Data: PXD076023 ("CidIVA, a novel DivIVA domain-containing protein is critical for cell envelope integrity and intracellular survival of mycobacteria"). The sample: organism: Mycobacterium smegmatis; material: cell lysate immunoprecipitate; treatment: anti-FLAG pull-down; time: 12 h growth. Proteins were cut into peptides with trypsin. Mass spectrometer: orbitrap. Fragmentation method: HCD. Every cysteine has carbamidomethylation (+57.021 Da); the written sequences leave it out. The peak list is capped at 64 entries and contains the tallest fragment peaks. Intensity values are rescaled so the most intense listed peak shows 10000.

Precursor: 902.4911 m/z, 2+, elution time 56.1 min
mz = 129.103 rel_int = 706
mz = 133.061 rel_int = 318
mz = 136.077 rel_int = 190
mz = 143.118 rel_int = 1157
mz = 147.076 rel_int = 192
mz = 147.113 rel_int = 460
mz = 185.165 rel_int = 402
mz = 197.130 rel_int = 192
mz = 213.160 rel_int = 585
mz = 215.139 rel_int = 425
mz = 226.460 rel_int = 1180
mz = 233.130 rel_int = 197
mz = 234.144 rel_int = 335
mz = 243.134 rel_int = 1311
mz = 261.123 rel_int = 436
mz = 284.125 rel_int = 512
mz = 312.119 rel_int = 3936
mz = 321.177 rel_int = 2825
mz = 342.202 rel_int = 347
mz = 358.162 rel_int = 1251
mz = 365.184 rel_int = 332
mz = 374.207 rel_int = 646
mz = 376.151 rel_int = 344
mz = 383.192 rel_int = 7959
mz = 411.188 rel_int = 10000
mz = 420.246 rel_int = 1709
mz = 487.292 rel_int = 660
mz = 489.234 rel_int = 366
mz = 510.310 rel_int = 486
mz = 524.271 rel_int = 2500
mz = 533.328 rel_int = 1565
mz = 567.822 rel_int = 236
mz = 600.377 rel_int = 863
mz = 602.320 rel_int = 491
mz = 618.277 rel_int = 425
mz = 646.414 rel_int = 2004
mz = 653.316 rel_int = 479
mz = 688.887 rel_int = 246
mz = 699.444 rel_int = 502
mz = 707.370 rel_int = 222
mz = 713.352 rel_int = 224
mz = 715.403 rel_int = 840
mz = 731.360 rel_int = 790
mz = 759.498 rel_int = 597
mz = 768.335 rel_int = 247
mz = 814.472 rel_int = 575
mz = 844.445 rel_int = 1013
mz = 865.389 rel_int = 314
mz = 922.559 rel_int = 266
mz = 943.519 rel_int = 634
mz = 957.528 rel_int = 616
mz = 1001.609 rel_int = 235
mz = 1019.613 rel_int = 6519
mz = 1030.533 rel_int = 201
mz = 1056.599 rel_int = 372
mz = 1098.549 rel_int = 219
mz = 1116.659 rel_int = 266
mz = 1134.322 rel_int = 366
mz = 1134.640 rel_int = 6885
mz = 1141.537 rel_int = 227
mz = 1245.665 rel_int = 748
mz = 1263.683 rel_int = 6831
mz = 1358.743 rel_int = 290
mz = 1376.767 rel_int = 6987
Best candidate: QEAVLEDPYILLVSSK
Match confidence: firm
PTMs: none
Calculated monoisotopic mass: 1802.9666 Da
Precursor error: +0.6 ppm
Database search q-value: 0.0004
Measured neutral mass: 1802.968 Da
Peak labels:
y1+	147.113
y2+	234.144
y3+	321.177
y4+	420.246
y5+	533.328
y6+	646.414
y7+	759.498
y8+	922.559
y9+	1019.613
y9++	510.310
y10+	1134.640
y10++	567.822
y11+	1263.683
y12+	1376.767
y12++	688.887
y1-H2O+	129.103
y9-H2O+	1001.609
y11-H2O+	1245.665
b3-NH3+	312.119
b4-NH3+	411.188
b5-NH3+	524.271
b6-NH3+	653.316
b7-NH3+	768.335
b8-NH3+	865.389
b10-NH3+	1141.537
int(VL-CO)	185.165
int(VL)	213.160
int(LE-CO)	215.139
int(PY-CO)	233.130
int(LE)	243.134
int(PY)	261.123
int(VLE)	342.202
int(LED)	358.162
int(PYI)	374.207
int(DPY)	376.151
int(PYIL)	487.292
int(DPYI)	489.234
int(PYILL)	600.377
int(PYILLV)	699.444
imm(Y)	136.077